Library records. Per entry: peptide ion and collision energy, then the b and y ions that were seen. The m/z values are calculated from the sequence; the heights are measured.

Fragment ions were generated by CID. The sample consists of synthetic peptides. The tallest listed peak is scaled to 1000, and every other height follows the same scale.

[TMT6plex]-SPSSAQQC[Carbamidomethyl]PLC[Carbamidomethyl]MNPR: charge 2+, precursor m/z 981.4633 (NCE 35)
```
peak 317.202 224 b1
peak 386.215 47 y3
peak 501.287 82 b3
peak 517.255 82 y4
peak 588.319 165 b4
peak 652.289 24 y10(2+)
peak 659.356 177 b5
peak 677.286 235 y5
peak 731.323 24 y12(2+)
peak 787.415 271 b6
peak 790.370 71 y6
peak 823.366 400 y14(2+)
peak 887.423 1000 y7
peak 915.473 435 b7
peak 1047.453 706 y8
peak 1075.504 424 b8
peak 1172.557 12 b9
peak 1175.512 306 y9
peak 1285.641 177 b10
peak 1303.570 329 y10
peak 1374.608 235 y11
peak 1445.672 94 b11
peak 1461.640 165 y12
peak 1548.672 82 y13
peak 1576.712 71 b12
peak 1645.724 788 y14
peak 1690.755 188 b13
peak 1787.808 71 b14
```

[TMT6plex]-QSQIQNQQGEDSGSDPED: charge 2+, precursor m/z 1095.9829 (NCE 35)
```
peak 358.229 90 b1
peak 360.140 830 y3
peak 445.261 60 b2
peak 475.167 230 y4
peak 562.199 50 y5
peak 573.319 270 b3
peak 619.221 190 y6
peak 686.403 430 b4
peak 706.253 250 y7
peak 814.462 700 b5
peak 821.280 350 y8
peak 928.505 470 b6
peak 950.322 70 y9
peak 1007.344 950 y10
peak 1056.564 670 b7
peak 1135.402 420 y11
peak 1184.622 1000 b8
peak 1241.644 30 b9
peak 1263.461 160 y12
peak 1370.686 600 b10
peak 1377.504 580 y13
peak 1485.713 250 b11
peak 1505.562 260 y14
peak 1572.745 240 b12
peak 1618.646 120 y15
peak 1629.767 160 b13
peak 1716.799 290 b14
peak 1746.705 20 y16
peak 1831.826 900 b15
peak 1833.737 500 y17
```

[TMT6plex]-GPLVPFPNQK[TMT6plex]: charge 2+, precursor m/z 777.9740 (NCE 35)
```
peak 287.192 80 b1
peak 376.276 70 y1
peak 480.279 30 y6(2+)
peak 497.328 400 b3
peak 504.334 30 y2
peak 586.355 10 y8(2+)
peak 596.397 1000 b4
peak 618.377 20 y3
peak 634.882 30 y9(2+)
peak 693.450 10 b5
peak 715.430 330 y4
peak 840.518 100 b6
peak 862.498 40 y5
peak 959.551 830 y6
peak 1058.620 50 y7
peak 1179.672 10 b9
peak 1268.756 20 y9
```

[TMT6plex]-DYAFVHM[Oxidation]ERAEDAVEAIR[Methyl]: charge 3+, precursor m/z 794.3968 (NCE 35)
```
peak 302.219 20 y2
peak 345.197 120 b1
peak 373.256 160 y3
peak 458.740 20 y8(2+)
peak 481.750 80 b6(2+)
peak 502.298 20 y4
peak 508.260 40 b2
peak 555.268 20 b7(2+)
peak 572.309 310 y10(2+)
peak 579.298 70 b3
peak 601.367 70 y5
peak 619.789 30 b8(2+)
peak 636.831 60 y11(2+)
peak 672.404 880 y6
peak 697.840 70 b9(2+)
peak 710.348 60 y12(2+)
peak 726.366 190 b4
peak 733.358 30 b10(2+)
peak 787.431 50 y7
peak 797.880 20 b11(2+)
peak 825.434 160 b5
peak 828.412 60 y14(2+)
peak 855.393 1000 b12(2+)
peak 890.912 140 b13(2+)
peak 901.946 10 y15(2+)
peak 916.473 40 y8
peak 937.465 110 y16(2+)
peak 940.446 100 b14(2+)
peak 962.493 90 b6
peak 987.511 300 y9
peak 1004.967 350 b15(2+)
peak 1018.997 180 y17(2+)
peak 1040.486 290 b16(2+)
peak 1097.028 280 b17(2+)
peak 1143.612 10 y10
peak 1238.571 30 b8
peak 1556.749 20 y13
```

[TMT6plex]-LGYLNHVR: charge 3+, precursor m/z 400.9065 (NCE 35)
```
peak 175.119 250 y1
peak 206.127 230 y3(2+)
peak 263.148 230 y4(2+)
peak 274.187 350 y2
peak 319.690 180 y5(2+)
peak 343.254 150 b1
peak 411.246 460 y3
peak 429.733 40 y7(2+)
peak 464.266 300 b6(2+)
peak 513.800 160 b7(2+)
peak 525.289 740 y4
peak 563.339 1000 b3
peak 638.373 40 y5
peak 676.423 270 b4
peak 790.466 130 b5
```

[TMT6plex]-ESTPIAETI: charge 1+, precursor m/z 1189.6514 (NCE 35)
```
peak 359.213 50 b1
peak 446.245 100 b2
peak 546.313 10 y5
peak 547.292 440 b3
peak 643.366 100 y6
peak 644.345 30 b4
peak 744.414 20 y7
peak 757.429 470 b5
peak 828.466 490 b6
peak 957.509 1000 b7
peak 1058.557 530 b8
```

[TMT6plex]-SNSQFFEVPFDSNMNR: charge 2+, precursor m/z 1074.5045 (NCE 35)
```
peak 431.245 40 b2
peak 490.716 40 y8(2+)
peak 518.277 70 b3
peak 534.245 20 y4
peak 621.277 810 y5
peak 646.336 190 b4
peak 678.306 20 y11(2+)
peak 736.304 40 y6
peak 793.404 300 b5
peak 859.386 20 y14(2+)
peak 883.373 20 y7
peak 916.407 10 y15(2+)
peak 940.473 380 b6
peak 980.425 1000 y8
peak 1079.494 50 y9
peak 1168.584 830 b8
peak 1208.536 110 y10
peak 1265.636 10 b9
peak 1355.605 190 y11
peak 1412.705 40 b10
peak 1502.673 120 y12
peak 1527.732 440 b11
peak 1614.764 20 b12
peak 1630.732 10 y13
peak 1717.764 40 y14
peak 1728.807 10 b13
peak 1831.807 30 y15
peak 1973.890 40 b15
```

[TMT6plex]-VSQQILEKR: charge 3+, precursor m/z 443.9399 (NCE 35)
```
peak 152.111 20 y2(2+)
peak 175.119 520 y1
peak 216.632 20 y3(2+)
peak 273.174 260 y4(2+)
peak 303.214 350 y2
peak 329.239 240 b1
peak 393.745 150 y6(2+)
peak 416.271 220 b2
peak 432.257 650 y3
peak 457.775 20 y7(2+)
peak 501.291 40 y8(2+)
peak 544.329 300 b3
peak 545.341 1000 y4
peak 658.425 250 y5
peak 672.388 480 b4
peak 785.472 130 b5
peak 786.483 70 y6
peak 1027.599 40 b7
```

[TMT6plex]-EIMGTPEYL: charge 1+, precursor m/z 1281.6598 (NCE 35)
```
peak 359.213 30 b1
peak 472.297 150 b2
peak 521.261 40 y4
peak 603.337 250 b3
peak 660.359 250 b4
peak 761.406 1000 b5
peak 810.370 20 y7
peak 858.459 10 b6
peak 923.454 30 y8
peak 987.502 370 b7
peak 1150.565 550 b8
```

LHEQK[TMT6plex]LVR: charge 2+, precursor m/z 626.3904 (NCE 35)
```
peak 175.119 10 y1
peak 251.150 350 b2
peak 274.187 40 y2
peak 372.768 30 y4(2+)
peak 380.193 160 b3
peak 387.271 90 y3
peak 433.258 140 b5(2+)
peak 436.798 1000 y5(2+)
peak 489.800 210 b6(2+)
peak 501.319 330 y6(2+)
peak 508.251 80 b4
peak 539.335 610 b7(2+)
peak 569.848 780 y7(2+)
peak 744.529 80 y4
peak 865.509 70 b5
peak 872.588 200 y5
peak 978.593 90 b6
peak 1001.630 350 y6
peak 1077.662 480 b7
```

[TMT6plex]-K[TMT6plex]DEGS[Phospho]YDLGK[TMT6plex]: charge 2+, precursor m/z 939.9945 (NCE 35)
```
peak 376.276 80 y1
peak 433.297 100 y2
peak 528.262 70 b5(2+)
peak 546.381 700 y3
peak 587.428 280 b1
peak 609.794 10 b6(2+)
peak 646.784 20 y9(2+)
peak 661.408 90 y4
peak 667.307 10 b7(2+)
peak 702.455 1000 b2
peak 723.850 20 b8(2+)
peak 752.360 100 b9(2+)
peak 824.472 310 y5
peak 831.498 180 b3
peak 888.519 50 b4
peak 991.470 20 y6
peak 1048.491 50 y7
peak 1177.534 90 y8
peak 1218.581 20 b6
peak 1292.561 70 y9
peak 1333.608 250 b7
peak 1446.692 50 b8
peak 1503.713 30 b9
```

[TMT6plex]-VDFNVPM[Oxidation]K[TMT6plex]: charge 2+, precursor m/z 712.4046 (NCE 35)
```
peak 329.239 154 b1
peak 360.220 26 y4(2+)
peak 376.276 282 y1
peak 417.241 13 y5(2+)
peak 444.266 680 b2
peak 490.775 13 y6(2+)
peak 523.311 90 y2
peak 591.334 167 b3
peak 620.364 731 y3
peak 705.377 205 b4
peak 719.432 26 y4
peak 804.445 1000 b5
peak 833.475 115 y5
peak 901.498 64 b6
peak 980.544 449 y6
peak 1048.533 77 b7
peak 1095.571 115 y7
```

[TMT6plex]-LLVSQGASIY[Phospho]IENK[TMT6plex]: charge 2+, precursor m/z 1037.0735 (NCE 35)
```
peak 343.254 280 b1
peak 376.276 310 y1
peak 456.338 480 b2
peak 490.319 300 y2
peak 555.407 660 b3
peak 588.299 70 y7(2+)
peak 619.361 220 y3
peak 623.818 40 y8(2+)
peak 642.439 270 b4
peak 652.328 40 y9(2+)
peak 716.358 20 y10(2+)
peak 732.445 160 y4
peak 759.874 30 y11(2+)
peak 770.497 340 b5
peak 809.408 60 y12(2+)
peak 827.519 310 b6
peak 865.950 120 y13(2+)
peak 898.556 470 b7
peak 975.475 530 y5
peak 985.588 340 b8
peak 1088.559 210 y6
peak 1098.672 150 b9
peak 1175.591 440 y7
peak 1246.628 170 y8
peak 1303.650 460 y9
peak 1341.702 140 b10
peak 1431.708 30 y10
peak 1454.786 120 b11
peak 1518.740 1000 y11
peak 1583.828 130 b12
peak 1617.809 220 y12
peak 1697.871 150 b13
peak 1730.893 140 y13
```